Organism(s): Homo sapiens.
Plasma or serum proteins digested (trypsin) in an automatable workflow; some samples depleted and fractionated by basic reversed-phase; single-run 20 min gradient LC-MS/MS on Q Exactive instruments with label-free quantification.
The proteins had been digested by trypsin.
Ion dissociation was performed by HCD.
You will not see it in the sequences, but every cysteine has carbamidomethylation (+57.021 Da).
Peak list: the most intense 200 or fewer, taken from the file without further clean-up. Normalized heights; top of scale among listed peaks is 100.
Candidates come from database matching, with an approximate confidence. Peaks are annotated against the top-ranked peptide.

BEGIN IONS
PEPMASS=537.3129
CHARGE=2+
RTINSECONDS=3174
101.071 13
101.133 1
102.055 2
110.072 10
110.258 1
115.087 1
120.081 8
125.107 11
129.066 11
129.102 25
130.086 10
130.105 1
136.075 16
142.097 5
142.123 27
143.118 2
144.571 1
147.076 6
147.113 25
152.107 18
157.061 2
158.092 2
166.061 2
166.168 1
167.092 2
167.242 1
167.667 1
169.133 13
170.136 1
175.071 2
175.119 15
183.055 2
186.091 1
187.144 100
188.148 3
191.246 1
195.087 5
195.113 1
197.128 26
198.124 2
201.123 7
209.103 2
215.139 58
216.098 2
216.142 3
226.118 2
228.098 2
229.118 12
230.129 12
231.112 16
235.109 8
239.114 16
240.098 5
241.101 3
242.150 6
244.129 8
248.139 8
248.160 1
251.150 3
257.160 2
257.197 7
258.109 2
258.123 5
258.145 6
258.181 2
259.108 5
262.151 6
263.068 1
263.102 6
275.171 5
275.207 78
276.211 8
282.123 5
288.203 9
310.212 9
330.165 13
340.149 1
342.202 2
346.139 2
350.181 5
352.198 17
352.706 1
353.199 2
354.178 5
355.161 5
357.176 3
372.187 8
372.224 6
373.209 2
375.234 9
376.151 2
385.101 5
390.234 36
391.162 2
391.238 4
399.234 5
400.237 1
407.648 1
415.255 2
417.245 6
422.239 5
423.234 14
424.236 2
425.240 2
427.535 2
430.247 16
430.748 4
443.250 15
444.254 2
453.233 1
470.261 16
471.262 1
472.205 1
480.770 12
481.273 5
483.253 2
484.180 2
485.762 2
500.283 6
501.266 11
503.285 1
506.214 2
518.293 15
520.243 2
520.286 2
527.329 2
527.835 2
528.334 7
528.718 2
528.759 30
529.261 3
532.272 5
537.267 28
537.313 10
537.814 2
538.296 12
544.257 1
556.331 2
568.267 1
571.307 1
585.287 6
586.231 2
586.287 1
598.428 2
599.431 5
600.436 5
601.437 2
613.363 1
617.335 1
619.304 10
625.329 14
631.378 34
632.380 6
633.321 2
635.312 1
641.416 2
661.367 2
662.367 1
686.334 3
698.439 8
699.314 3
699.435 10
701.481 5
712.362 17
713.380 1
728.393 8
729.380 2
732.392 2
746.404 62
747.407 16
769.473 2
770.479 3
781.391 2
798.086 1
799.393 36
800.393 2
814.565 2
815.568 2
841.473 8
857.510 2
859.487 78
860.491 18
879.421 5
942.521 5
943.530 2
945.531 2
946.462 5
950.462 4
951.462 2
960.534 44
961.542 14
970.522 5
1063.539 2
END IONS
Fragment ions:
147.113 y1 +K
275.207 y2 +K
390.234 y3 +N(deam)
518.293 y4 +Q
631.378 y5 +I
746.404 y6 +D
859.487 y7 +L
430.247 y7++
960.534 y8 +T
480.770 y8++
215.139 b2 +LT
443.250 b4 +LD
556.331 b5 +I
129.102 y1-H2O
130.086 y1-NH3
257.197 y2-H2O
258.181 y2-NH3
372.224 y3-H2O
373.209 y3-NH3
500.283 y4-H2O
501.266 y4-NH3
728.393 y6-H2O
729.380 y6-NH3
841.473 y7-H2O
942.521 y8-H2O
197.128 b2-H2O
310.212 b3-H2O
425.240 b4-H2O
187.144 a2
415.255 a4
537.313 p++
201.123 internal-LD-CO
229.118 internal-LD
242.150 internal-IQ
244.129 internal-N(deam)K
330.165 internal-TLD
342.202 internal-LDI
357.176 internal-DIQ
372.187 internal-QN(deam)K
470.261 internal-LDIQ
472.205 internal-DIQN(deam)
101.071 imm Q
130.105 y1-H2O isotope
188.148 a2 isotope
216.142 b2 isotope
276.211 y2 isotope
391.238 y3 isotope
430.748 y7++ isotope
444.254 b4 isotope
471.262 internal-LDIQ isotope
481.273 y8++ isotope
537.814 p++ isotope
632.380 y5 isotope
747.407 y6 isotope
860.491 y7 isotope
943.530 y8-H2O isotope
961.542 y8 isotope
Match: LTLDIQN(deam)KK
Probability correct: 98%
Molecular formula: C47H84N12O16; Theoretical neutral mass: 1072.6128 Da; Precursor error: -1.5 ppm; From protein: Apolipoprotein B-100 (APOB, P04114); Residues: 1092-1100; Observed mass: 1072.611 Da